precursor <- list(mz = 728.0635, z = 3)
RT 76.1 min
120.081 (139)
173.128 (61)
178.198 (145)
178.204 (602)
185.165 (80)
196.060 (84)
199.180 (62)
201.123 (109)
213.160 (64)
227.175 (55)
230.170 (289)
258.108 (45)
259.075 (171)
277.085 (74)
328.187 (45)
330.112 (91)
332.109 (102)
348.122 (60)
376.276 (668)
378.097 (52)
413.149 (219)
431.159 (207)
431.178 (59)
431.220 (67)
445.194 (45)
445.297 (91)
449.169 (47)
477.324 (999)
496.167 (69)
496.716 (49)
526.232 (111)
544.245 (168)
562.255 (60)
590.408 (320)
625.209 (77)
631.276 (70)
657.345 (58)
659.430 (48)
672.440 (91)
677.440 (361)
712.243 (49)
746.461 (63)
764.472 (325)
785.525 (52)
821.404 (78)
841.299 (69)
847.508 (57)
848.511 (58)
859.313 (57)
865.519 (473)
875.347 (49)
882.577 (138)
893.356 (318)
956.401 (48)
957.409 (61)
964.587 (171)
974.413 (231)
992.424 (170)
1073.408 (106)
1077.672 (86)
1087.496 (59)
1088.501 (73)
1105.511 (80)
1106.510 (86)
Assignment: EM[Oxidation]ATISEDVIIVTSSLTK[TMT6plex], probability 99%
Formula: C91[13C]4H165N20[15N]O34S | Intensity explained: 72% | Cleavages seen: 14 of 17 | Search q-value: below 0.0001 | Neutral mass: 2181.169 Da | Residues the ladder does not order: E1-M2, S6-D8
Fragment ions: y1 (376.276), y2 (477.324), y3 (590.408), y4 (677.440), y5 (764.472), y6 (865.519), y7 (964.587), y8 (1077.672), b2 (277.085), b3 (348.122), b4 (449.169), b5 (562.255), b8 (893.356), b9 (992.424), b10 (1105.511), y4-H2O (659.430), y5-H2O (746.461), y6-H2O (847.508), b2-H2O (259.075), b3-H2O (330.112), b4-H2O (431.159), b5-H2O (544.245), b6-H2O (631.276), b8-H2O (875.347), b9-H2O (974.413), b10-H2O (1087.496), IS-CO internal (173.128), VI-CO internal (185.165), II-CO internal (199.180), IS internal (201.123), VI internal (213.160), II internal (227.175), DVI internal (328.187), SED internal (332.109), SEDV internal (431.178), ISED internal (445.194), cleaved tag (230.170), y6-H2O isotope (848.511), b10-H2O isotope (1088.501), b10 isotope (1106.510)

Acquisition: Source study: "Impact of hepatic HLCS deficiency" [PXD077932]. The origin of the sample is Mus musculus. Proteolysis: trypsin. MS instrument: Orbitrap Fusion Lumos | fragmentation: HCD.